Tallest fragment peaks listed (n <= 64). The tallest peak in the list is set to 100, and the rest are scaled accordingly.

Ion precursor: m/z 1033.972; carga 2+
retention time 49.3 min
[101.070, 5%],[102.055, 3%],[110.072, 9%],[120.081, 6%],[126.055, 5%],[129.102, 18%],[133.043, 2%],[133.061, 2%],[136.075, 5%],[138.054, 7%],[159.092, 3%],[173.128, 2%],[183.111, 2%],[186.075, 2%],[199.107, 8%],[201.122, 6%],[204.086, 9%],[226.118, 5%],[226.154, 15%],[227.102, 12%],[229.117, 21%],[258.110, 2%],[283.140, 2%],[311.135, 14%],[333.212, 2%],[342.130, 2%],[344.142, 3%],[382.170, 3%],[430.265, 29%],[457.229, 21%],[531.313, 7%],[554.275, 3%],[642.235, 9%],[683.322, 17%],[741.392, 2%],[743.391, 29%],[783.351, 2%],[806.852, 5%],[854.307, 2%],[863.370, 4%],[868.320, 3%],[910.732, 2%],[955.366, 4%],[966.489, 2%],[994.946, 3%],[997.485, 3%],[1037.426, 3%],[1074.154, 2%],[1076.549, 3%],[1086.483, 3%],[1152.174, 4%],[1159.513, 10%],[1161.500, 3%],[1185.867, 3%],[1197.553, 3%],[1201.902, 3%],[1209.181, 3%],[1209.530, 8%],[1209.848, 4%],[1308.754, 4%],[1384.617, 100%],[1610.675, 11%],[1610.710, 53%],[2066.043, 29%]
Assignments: 333.212: y3; 430.265: y4; 531.313: y5; 743.391: y7; 1159.513: y11; 1384.617: y13; 1610.710: y15; 863.370: y16^2+; 229.117: b2; 457.229: b4; 554.275: b5; 683.322: b6; 1209.530: b11; 201.122: a2; 199.107: internal TP; 226.118: internal PQ; 226.154: internal PK; 227.102: internal PE; 283.140: internal PQG; 342.130: internal DPE; 344.142: internal DLD; 642.235: internal PQGDED; 101.070: imm. Q; 102.055: imm. E
Top hit: LDLDPEPQGDEDPDTPKSV 0.99
Theoretical neutral mass: 2065.9328 Da | Bonds covered: 11 of 18 | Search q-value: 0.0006 | Stretches of unproven order: L1-D2, P7-Q8, G9-E11, P13-D14, K17-V19

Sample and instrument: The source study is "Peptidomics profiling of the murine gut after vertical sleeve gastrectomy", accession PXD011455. Sample: Mus musculus. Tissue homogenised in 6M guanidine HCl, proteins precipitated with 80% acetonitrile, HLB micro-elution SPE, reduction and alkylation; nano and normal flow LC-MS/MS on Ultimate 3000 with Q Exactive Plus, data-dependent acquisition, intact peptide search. The sample: extract: 80% acetonitrile supernatant, HLB solid phase extraction, reduced and alkylated peptides. Digestion: none; peptides measured without protease treatment.